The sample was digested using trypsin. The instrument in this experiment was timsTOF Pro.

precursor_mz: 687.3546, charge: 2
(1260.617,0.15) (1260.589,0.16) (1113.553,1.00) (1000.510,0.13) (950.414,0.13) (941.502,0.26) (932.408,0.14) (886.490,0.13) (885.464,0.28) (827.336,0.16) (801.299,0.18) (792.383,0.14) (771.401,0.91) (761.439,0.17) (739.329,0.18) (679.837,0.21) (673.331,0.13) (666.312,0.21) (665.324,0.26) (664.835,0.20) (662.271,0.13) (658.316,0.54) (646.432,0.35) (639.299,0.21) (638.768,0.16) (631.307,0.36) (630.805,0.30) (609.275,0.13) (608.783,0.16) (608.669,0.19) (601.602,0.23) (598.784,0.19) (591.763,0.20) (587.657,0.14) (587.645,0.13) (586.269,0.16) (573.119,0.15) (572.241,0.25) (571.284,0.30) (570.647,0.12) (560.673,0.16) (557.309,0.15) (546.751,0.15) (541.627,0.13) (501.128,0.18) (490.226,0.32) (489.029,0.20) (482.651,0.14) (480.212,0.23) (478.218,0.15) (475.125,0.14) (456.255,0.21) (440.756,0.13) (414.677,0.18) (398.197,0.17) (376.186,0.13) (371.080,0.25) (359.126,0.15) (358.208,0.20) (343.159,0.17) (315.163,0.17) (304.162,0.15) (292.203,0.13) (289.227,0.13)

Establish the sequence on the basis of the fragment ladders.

Precursor record: m/z 687.3546 | charge 2+ | neutral mass 1372.695 Da.

The y-ion series, read from the C-terminus, with a start of 19.018 (water plus a proton):
y? 571.284: +552.266 = unidentified residues
y? 658.316: +87.032 = S
y? 771.401: +113.085 = L/I
y? 941.502: +170.101 = perhaps A + V, or G + L/I (order unknown)
y? 1113.553: +172.051 = perhaps D + G (order unknown)
y? 1260.617: +147.064 = F
End of the y ladder to MH+: 113.08 = L/I

Stepping through the b ions from the N-terminus, beginning from a proton (1.007):
b? 376.186: +375.179 = unidentified residues
b? 490.226: +114.040 = maybe N, or G + G

b 376.186 plus y 1113.553 differs from the neutral mass plus two protons by 115.03 = maybe D
b 376.186 plus y 941.502 differs from the neutral mass plus two protons by 57.02 = G
b 490.226 plus y 941.502 differs from the neutral mass plus two protons by 57.02 = G
b 490.226 plus y 771.401 differs from the neutral mass plus two protons by 113.08 = L/I

The steps fix LF(115.03 Da)GGLLS(552.266 Da), where a mass stands for residues that they leave open. Mass does not tell L from I, so L stands for either.

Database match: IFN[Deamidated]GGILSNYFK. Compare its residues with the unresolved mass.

N[Deamidated] weighs 115.027, for the gap of 115.03.
NYFK weighs 552.270, for the gap of 552.266.
Peptide mass: 1372.703 Da (calculated).

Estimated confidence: very strong, 99%
Annotation:
mz,ion
315.163,LSN internal
343.159,N[Deamidated]GGI internal
376.186,b3
490.226,b5
571.284,y4
658.316,y5
771.401,y6
941.502,y8
1113.553,y10
1260.617,y11